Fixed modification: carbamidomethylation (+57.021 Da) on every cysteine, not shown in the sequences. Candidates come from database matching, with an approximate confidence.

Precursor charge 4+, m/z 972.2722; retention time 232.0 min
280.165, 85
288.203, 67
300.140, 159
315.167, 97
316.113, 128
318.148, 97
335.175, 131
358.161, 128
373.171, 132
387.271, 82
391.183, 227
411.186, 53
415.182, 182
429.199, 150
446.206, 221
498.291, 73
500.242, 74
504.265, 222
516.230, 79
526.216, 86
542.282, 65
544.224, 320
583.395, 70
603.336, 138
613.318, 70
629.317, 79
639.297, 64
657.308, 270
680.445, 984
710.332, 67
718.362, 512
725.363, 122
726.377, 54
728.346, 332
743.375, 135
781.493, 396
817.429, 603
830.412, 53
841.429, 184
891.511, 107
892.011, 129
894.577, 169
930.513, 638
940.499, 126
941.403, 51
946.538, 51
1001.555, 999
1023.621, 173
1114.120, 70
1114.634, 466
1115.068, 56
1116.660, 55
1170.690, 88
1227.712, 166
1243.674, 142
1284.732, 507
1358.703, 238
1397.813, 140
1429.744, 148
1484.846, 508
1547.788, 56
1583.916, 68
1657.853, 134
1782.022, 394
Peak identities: y2 +LR 288.203, y3 +V 387.271, y5 +PV 583.395, y6 +P 680.445, y7 +T 781.493, y8 +I 894.577, y9 +E 1023.621, y10 +F 1170.690, y11 +G 1227.712, y12 +G 1284.732, y13 +L 1397.813, y14 +S 1484.846, y15 +V 1583.916, y17 +PT 1782.022, y17++ 891.511, y21++ 1114.120, y34++++ 892.011, y18-H2O++ 946.538, int MSV-H2O 300.140, int SVQ 315.167, int MSV 318.148, int MSVQ 446.206, int PTVSL 498.291
Candidates, best first:
1. [+43.0058]-NYEGSPIKVTLATLKMSVQPTVSLGGFEITPPVVLR selected as M+1 [0.40]
2. [+43.0058]-NYEGSPIKVTLATLKMSVQ[+0.9840]PTVSLGGFEITPPVVLR [0.25]
3. [+43.0058]-N[+0.9840]YEGSPIKVTLATLKMSVQPTVSLGGFEITPPVVLR [0.20]
Protein match: Nucleophosmin (NPM1, P06748); Position in protein: 66-101; Protein's organism: Homo sapiens

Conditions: The analysed material came from Homo sapiens. Experimental condition: material: cell line; strain: JHOS2. MS/MS fragmentation: HCD.